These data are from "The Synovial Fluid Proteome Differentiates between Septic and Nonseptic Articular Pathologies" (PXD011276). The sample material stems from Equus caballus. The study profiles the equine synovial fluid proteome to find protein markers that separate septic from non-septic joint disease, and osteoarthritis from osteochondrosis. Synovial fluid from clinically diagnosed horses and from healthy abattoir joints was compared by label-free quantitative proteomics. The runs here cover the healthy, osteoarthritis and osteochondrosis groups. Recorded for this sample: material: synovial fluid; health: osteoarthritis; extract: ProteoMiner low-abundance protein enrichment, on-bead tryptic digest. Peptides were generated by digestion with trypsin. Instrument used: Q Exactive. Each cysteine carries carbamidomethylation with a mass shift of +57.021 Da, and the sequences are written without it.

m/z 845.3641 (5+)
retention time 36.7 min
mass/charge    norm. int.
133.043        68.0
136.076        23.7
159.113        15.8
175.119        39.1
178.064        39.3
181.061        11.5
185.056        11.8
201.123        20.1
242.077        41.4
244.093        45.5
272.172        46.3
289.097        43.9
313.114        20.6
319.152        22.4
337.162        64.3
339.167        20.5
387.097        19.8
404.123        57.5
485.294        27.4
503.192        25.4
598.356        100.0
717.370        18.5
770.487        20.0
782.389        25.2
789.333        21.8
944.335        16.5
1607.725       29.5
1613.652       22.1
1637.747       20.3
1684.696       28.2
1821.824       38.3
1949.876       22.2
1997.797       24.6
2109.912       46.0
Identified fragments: 175.119 y1, 272.172 y2, 485.294 y4, 1607.725 y13, 1821.824 y15, 1949.876 y16, 2109.912 y17, 337.162 b3, 944.335 b8, 1613.652 b15, 1684.696 b16, 782.389 y7-NH3, 319.152 b3-H2O, 1997.797 b20-NH3, 201.123 internal-LS, 244.093 internal-QD, 289.097 internal-CQ, 404.123 internal-CQD, 503.192 internal-VCQD, 133.043 imm(C(cam)), 136.076 imm(Y)
Best candidate: AQHCSCEAGFHLSGAAAGDSVCQDVNECELYGQEGRPR, probability 0.90
Precursor error: +2.3 ppm | Share of listed intensity explained: 67% | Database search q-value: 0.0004 | Source protein: Fibulin-7 (FBLN7, F6WD07) | Location: 229-266 | Taxon: Equus caballus | Order not fixed by the main ion series: A1-H3, C4-A8, G9-A15, A17-V21, D24-V25, N26-E34, G35-R36